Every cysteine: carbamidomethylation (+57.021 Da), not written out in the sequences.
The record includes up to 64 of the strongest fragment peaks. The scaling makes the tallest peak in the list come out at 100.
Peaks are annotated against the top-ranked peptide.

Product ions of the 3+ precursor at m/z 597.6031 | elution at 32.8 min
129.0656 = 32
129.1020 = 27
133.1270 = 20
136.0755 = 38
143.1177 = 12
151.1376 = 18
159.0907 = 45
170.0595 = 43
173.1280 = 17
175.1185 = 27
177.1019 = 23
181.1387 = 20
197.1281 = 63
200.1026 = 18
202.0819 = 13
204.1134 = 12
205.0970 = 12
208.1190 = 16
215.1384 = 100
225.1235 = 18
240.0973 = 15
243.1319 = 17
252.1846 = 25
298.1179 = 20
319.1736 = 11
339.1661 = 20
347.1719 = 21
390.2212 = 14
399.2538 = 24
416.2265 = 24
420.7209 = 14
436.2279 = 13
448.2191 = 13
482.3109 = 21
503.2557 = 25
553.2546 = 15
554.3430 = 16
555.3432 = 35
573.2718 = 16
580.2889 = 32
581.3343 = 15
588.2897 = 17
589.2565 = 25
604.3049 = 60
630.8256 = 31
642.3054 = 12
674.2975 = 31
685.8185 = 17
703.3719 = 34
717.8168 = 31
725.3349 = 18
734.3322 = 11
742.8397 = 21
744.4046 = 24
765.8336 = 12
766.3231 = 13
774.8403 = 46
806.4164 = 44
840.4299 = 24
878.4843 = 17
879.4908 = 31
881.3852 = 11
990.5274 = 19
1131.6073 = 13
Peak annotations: 175.12 y1, 319.17 y3, 416.23 y4, 503.26 y5, 604.30 y6, 703.37 y7, 840.43 y8, 420.72 y8 2+, 573.27 y11 2+, 674.30 y13 2+, 717.82 y14 2+, 774.84 y15 2+, 243.13 b2, 200.10 y4-NH3 2+, 642.31 y13-CH4SO 2+, 685.82 y14-CH4SO 2+, 742.84 y15-CH4SO 2+, 765.83 y15-H2O 2+, 766.32 y15-NH3 2+, 225.12 b2-H2O, 339.17 b3-H2O, 215.14 a2
Best candidate: EINSSDM[Oxidation]SAHVTSPSGR, 0.99
Calculated mass: 1789.7901 Da; Share of listed intensity explained: 38%; Backbone bonds with an ion: 11 of 16; Protein: Filamin-B (FLNB, O75369); Residues: 2123-2139; Protein's organism: Homo sapiens; Observed mass: 1789.787 Da; Order taken from the database: E1-I2, S5-D6, M7-A9, S15-G16

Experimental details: Organism: Homo sapiens. Sample details: strain: HCA2-hTert; material: primary fibroblasts; genotype: ATG5 knockout; treatment: heavy SILAC labeling (13C6 Arg, 13C6 Lys); time: 4 days of labeling; medium: SILAC MEM with 15% dialyzed FBS; setting: confluent quiescent culture; fraction: 3. Tandem mass spectra were obtained by HCD.